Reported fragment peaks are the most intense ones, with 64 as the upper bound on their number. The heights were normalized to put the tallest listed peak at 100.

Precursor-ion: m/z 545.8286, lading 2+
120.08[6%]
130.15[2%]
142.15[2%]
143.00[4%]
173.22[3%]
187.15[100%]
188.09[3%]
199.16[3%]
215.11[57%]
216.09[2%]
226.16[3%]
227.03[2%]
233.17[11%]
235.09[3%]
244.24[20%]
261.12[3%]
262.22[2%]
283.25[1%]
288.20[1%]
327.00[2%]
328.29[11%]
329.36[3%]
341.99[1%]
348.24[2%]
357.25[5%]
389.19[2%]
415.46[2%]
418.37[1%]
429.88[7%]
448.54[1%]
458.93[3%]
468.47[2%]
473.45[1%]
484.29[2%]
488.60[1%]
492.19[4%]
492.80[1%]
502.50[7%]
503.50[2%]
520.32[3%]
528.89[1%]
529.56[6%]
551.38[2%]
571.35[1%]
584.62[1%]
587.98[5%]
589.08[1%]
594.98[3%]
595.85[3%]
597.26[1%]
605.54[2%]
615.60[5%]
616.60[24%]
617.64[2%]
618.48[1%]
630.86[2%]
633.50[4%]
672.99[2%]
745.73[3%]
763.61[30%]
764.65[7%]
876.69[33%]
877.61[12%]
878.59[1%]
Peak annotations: 120.08 immonium F, 130.15 y1-NH3, 187.15 a2, 215.11 b2, 244.24 y2, 328.29 b3, 357.25 y3, 529.56 y5, 605.54 a6, 615.60 b6-H2O, 616.60 y6, 617.64 y6 13C, 633.50 b6, 763.61 y7, 764.65 y7 13C, 876.69 y8, 877.61 y8 13C
Likeliest peptide: TLLFSATLPK
How sure: confident, 99%
Next best: none in contention
Mods: none
Molecular formula: C52H87N11O14
Explained intensity: 73%
Bonds covered: 7 of 9
Observed mass: 1089.643 Da
Order not shown by the fragments: T1-L2, P9-K10

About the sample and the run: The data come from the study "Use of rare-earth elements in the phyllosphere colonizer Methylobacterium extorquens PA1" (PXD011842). Species of origin: Methylorubrum extorquens PA1. The study examines how rare-earth elements such as La3+ regulate methanol dehydrogenases and other proteins in the phyllosphere bacterium Methylobacterium extorquens PA1. Proteomes of bacteria recovered from Arabidopsis thaliana leaves (in planta) were compared with those of bacteria grown on plates, and La3+-regulated proteins were identified in defined media. Conditions of this sample: strain: PA1; material: bacterial cells. The digest was prepared with trypsin. Tandem mass spectra were obtained on Orbitrap Fusion by means of HCD fragmentation. MS2 resolution: low (0.5 m/z tolerance).